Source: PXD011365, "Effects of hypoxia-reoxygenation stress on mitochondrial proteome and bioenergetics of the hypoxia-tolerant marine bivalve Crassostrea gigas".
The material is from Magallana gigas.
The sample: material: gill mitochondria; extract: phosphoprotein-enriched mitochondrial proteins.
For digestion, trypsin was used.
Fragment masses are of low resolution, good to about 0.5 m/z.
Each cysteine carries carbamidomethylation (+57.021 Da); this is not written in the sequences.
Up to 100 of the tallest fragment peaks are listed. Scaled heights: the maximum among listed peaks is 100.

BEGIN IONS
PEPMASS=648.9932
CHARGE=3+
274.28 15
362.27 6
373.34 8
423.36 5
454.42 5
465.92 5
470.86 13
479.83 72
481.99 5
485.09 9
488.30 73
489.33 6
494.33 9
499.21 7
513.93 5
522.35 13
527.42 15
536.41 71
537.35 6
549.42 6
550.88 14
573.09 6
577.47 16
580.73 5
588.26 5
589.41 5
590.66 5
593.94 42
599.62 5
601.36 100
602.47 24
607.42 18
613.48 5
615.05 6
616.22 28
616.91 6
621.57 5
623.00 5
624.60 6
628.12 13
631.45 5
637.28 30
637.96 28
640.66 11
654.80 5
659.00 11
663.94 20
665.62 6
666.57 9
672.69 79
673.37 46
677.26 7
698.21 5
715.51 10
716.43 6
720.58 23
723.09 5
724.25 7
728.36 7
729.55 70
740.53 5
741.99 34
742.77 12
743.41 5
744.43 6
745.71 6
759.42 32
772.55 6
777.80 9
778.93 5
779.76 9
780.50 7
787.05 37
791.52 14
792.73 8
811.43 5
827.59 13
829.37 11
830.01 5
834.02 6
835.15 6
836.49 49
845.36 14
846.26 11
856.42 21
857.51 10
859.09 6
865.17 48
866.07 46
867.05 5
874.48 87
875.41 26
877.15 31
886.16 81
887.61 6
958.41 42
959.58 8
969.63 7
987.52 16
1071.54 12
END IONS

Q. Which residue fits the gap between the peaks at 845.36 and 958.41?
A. The spacing of 113.05 matches leucine or isoleucine (L/I), whose residue mass is 113.08.

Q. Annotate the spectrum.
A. {"y2+": 274.28, "y3+": 373.34, "y4+": 488.30, "y5+": 601.36, "y7+": 759.42, "y8+": 874.48, "y9+": 987.52, "y9++": 494.33, "y10++": 550.88, "b5+": 588.26, "b8+": 845.36, "b9+": 958.41, "b9++": 479.83, "b10+": 1071.54, "b10++": 536.41, "b11++": 593.94, "b12++": 637.28, "b13++": 672.69, "b14++": 729.55, "b15++": 787.05, "b16++": 836.49, "b17++": 886.16, "y8-H2O+": 856.42, "b9-H2O++": 470.86, "b10-H2O++": 527.42, "b13-H2O++": 663.94, "b14-H2O++": 720.58, "b16-H2O++": 827.59, "b17-H2O++": 877.15, "y4+ iso1": 489.33, "y5+ iso1": 602.47, "y8-H2O+ iso1": 857.51, "y8+ iso1": 875.41, "b9+ iso1": 959.58}

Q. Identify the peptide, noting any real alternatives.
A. GHYTEGAELIDSALDVVR, 99%

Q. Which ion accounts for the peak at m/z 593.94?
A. m/z 593.94 corresponds to b11++, i.e. the first 11 residues (GHYTEGAELID), charge 2+.

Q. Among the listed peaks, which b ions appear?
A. b5, b8, b9, b10, b11, b12, b13, b14, b15, b16 and b17.

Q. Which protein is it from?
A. Tubulin beta chain (Q5NT88), residues 104 to 121; number of other genes with the same peptide: 3.